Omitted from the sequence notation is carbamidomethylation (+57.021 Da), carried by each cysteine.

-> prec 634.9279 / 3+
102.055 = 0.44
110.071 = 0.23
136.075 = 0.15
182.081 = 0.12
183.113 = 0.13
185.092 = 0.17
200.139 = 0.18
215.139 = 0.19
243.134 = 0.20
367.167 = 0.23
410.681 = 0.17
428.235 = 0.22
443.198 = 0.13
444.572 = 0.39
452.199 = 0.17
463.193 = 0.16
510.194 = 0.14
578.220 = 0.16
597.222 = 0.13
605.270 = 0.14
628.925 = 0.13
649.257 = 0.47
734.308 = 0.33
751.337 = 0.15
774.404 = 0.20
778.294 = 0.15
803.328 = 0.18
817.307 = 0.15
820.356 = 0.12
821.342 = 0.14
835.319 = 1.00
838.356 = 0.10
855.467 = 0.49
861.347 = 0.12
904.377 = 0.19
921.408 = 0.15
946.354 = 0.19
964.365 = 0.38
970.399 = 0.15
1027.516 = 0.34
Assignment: QVQHEESTEGEADHSGY
Posterior probability: 99%
Competing matches: -
Calculated monoisotopic mass: 1901.7664 Da
Share of listed intensity explained: 61%
Bonds covered: 8 of 16
Protein: Ubiquitin recognition factor in ER-associated degradation protein 1 (UFD1, Q92890)
Protein positions: 203-219
Assignments:
- y8, 835.319
- y6, 649.257
- immonium E, 102.055
- y9, 964.365
- b6-NH3, 734.308
- b6-H2O++, 367.167
- immonium H, 110.071
- y9-H2O, 946.354
- a2, 200.139
- b7-H2O++, 410.681
- y5, 578.220
- y4, 463.193
- b6, 751.337
- immonium Y, 136.075
- b8-H2O, 921.408
- y8-H2O, 817.307
- y7, 778.294
- b7-NH3, 821.342
- b5-NH3, 605.270
- precursor-H2O+++, 628.925
- b7-H2O, 820.356
- y1, 182.081
- b16++, 861.347

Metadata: The sample analysed here came from Homo sapiens. Which fragmentation method? HCD.